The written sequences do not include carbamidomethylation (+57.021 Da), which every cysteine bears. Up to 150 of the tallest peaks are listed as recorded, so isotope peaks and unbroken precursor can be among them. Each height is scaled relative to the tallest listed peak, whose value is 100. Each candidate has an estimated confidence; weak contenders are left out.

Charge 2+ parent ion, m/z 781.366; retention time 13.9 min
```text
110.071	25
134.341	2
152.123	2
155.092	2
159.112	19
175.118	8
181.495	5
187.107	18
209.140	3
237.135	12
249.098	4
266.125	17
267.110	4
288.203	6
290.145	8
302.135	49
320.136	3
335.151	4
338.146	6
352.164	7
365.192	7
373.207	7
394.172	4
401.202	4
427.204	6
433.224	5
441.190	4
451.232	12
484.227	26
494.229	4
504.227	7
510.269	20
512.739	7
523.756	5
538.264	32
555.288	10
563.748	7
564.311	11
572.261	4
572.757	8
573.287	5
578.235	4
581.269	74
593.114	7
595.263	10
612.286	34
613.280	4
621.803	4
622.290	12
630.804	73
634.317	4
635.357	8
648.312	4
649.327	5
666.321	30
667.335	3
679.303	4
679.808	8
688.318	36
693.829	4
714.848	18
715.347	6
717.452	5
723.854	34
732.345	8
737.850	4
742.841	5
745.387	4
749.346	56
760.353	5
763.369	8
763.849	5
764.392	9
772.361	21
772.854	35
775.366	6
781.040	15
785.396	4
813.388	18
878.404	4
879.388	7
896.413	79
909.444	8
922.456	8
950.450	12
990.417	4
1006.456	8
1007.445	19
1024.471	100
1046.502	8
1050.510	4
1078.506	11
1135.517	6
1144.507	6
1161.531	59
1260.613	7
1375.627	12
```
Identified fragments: y2 +RD 290.15 | y3 +H 427.20 | y4 +G 484.23 | y5 +Q 612.29 | y6 +H 749.35 | y7 +F 896.41 | y8 +Q 1024.47 | y8^2 512.74 | y9 +H 1161.53 | y9^2 581.27 | y10^2 +V 630.80 | y11 +D 1375.63 | y11^2 688.32 | y12^2 +V 737.85 | b2 +SV 187.11 | b3 +D 302.14 | b4 +V 401.20 | b5 +H 538.26 | b6 +Q 666.32 | b7 +F 813.39 | b8 +H 950.45 | b9 +Q 1078.51 | b12^2 +GHR 714.85 | y5-NH3 595.26 | y7-H2O 878.40 | y7-NH3 879.39 | y8-H2O 1006.46 | y8-NH3 1007.45 | y8-NH3^2 504.23 | y9-NH3 1144.51 | y9-H2O^2 572.26 | y9-NH3^2 572.76 | y10-H2O^2 621.80 | y10-NH3^2 622.29 | y11-NH3^2 679.81 | b6-H2O 648.31 | a2 159.11 | a4 373.21 | a5 510.27 | a7 785.40 | a8 922.46 | a9 1050.51 | parent-H2O^2 772.36 | parent-NH3^2 772.85 | int. VH-CO 209.14 | int. VH 237.14 | int. HQ 266.13 | int. DVH 352.16 | int. VHQ 365.19 | int. VDVH 451.23 | imm H 110.07 | b12^2 13C 715.35
Possible peptides:
- SVDVHQFHQGHRD	99%
Elemental formula: C66H96N24O21
Monoisotopic mass: 1560.7182 Da
Intensity explained: 79%
Bond coverage: 12 of 12
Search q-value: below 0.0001
Protein match: asparagine synthase (glutamine-hydrolyzing) (TGME49_253430, A0A125YQ68)
Position in protein: 576-588
Neutral mass: 1560.717 Da
Residues the ladder does not order: none

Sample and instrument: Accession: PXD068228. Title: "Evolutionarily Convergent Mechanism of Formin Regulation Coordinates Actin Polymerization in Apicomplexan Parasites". Source species: Toxoplasma gondii ME49. Sample details: strain: ME49; extract: in-gel tryptic digest. Proteins were subjected to digestion with trypsin. Instrument of acquisition: Orbitrap Eclipse.